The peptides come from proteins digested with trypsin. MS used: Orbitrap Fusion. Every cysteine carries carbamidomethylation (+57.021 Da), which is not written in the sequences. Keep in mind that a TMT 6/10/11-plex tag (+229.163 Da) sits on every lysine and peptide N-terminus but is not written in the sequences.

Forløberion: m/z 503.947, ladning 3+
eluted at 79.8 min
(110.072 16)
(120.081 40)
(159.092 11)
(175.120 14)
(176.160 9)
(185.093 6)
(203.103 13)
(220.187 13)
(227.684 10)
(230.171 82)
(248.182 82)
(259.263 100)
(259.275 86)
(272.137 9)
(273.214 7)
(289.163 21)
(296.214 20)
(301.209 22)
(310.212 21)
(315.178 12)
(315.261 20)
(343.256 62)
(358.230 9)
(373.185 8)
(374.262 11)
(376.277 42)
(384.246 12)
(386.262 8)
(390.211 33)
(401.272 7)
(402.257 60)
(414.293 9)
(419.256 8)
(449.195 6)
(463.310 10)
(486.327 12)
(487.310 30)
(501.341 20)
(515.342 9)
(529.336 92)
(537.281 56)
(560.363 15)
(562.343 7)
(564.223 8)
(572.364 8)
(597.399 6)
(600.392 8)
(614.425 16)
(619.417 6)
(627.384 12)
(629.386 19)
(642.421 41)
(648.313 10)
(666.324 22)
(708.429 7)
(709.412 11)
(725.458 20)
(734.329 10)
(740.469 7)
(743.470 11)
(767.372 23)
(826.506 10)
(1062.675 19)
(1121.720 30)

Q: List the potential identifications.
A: IWLTTEFTGGR
Estimated confidence: near certain

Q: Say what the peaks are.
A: b2 = 529.336 | cleaved tag = 230.171 | b1 = 343.256 | y5 = 537.281 | b3 = 642.421 | immonium F = 120.081 | y4 = 390.211 | y7 = 767.372 | y6 = 666.324 | y3 = 289.163 | b4-H2O = 725.458 | a1 = 315.261 | a2 = 501.341 | a3 = 614.425 | y1 = 175.120 | b4 = 743.470 | immonium W = 159.092 | b5-H2O = 826.506 | y6-H2O = 648.313 | y3-NH3 = 272.137 | y4-NH3 = 373.185
Likely also present: LAFFAGIDNCR, 3+, precursor 504.93. Ions: b2 = 414.293 | y3 = 449.195 | y4 = 564.223 | b4 = 708.429 | y6 = 734.329